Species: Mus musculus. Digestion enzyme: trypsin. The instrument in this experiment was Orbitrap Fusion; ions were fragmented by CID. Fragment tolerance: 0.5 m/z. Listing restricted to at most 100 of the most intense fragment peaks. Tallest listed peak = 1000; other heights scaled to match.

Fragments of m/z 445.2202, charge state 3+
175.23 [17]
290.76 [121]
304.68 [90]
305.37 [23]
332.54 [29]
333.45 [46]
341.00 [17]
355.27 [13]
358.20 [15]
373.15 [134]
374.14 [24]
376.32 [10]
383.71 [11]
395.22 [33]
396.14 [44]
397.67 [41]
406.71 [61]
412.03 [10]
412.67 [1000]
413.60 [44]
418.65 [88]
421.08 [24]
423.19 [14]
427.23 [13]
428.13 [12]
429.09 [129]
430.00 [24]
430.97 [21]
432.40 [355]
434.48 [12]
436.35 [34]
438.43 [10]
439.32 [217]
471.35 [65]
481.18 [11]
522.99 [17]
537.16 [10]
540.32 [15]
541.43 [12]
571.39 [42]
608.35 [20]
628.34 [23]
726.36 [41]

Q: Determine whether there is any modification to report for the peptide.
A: Yes, as follows: a TMT 6/10/11-plex tag on the N-terminus and phosphorylation on S6.

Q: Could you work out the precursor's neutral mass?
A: By the relation M = (m/z − 1.00728) × 3, M is 1332.639 Da.

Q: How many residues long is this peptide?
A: 9 residues in total.

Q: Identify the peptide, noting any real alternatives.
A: [TMT6plex]-QLHGES[Phospho]PTR
Confidence in the match: high
Runners-up: none close

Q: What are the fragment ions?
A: {"304.68": "b3++", "333.45": "b4++", "373.15": "y3", "374.14": "y3 13C", "397.67": "b5++", "412.67": "parent-H3PO4+++", "432.40": "y7++ or b6-H3PO4++", "439.32": "parent-H2O+++", "471.35": "b2", "628.34": "y6-H3PO4", "726.36": "y6"}

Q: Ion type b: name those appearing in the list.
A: b2, b3, b4 and b5.

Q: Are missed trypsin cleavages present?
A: None present.